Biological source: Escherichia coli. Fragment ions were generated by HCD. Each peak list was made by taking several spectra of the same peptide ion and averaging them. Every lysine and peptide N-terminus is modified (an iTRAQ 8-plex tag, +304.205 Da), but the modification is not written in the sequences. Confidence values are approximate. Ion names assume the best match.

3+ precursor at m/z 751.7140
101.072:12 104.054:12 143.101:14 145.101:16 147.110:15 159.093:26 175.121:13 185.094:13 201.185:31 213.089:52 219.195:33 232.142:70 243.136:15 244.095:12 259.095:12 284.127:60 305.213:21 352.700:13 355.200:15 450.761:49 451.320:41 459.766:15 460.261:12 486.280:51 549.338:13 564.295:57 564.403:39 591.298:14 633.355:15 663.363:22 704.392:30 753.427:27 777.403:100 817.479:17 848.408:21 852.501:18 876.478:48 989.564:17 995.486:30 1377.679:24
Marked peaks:
ion	m/z
y1 +R	175.121
y2 +G	232.142
y4 +LD	460.261
y5 +M	591.298
y7 +AW	848.408
y8 +F	995.486
y12	1377.679
b3 +GSD	564.295
b4 +V	663.363
b5 +N	777.403
b6 +V	876.478
PD-CO internal	185.094
PD internal	213.089
PDA internal	284.127
imm(M)	104.054
imm(W)	159.093
whole tag	305.213
ID: GSDVNVPDAVFAWMLDGR
Probability correct: 0.99
Other candidates: none close
Mods: only the fixed ones | Molecular formula: C93[13C]7H153N26[15N]O30S | Monoisotopic mass: 2252.1203 Da | Share of listed intensity explained: 53% | Protein: Zinc transport protein ZntB (zntB, P64423) | Taxon: Escherichia coli